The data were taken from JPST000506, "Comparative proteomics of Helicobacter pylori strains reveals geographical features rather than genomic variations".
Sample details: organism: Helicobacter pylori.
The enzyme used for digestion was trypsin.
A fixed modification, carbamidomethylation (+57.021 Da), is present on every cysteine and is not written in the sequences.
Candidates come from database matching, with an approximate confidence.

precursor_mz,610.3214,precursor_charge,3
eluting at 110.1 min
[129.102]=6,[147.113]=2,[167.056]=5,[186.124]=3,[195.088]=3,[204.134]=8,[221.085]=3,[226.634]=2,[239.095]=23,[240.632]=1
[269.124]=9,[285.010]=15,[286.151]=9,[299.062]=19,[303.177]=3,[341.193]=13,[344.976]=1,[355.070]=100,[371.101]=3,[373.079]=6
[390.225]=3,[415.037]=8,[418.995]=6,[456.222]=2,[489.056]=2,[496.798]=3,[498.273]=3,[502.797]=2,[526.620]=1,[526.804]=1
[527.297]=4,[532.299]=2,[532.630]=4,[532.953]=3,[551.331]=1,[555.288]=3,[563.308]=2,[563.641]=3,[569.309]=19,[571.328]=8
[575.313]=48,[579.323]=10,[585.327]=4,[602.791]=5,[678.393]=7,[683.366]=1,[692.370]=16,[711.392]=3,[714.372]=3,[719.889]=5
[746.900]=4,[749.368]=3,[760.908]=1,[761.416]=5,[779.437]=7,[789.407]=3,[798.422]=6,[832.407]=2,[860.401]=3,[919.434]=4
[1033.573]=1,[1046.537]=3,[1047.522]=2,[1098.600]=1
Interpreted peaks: -
Candidate: no confident match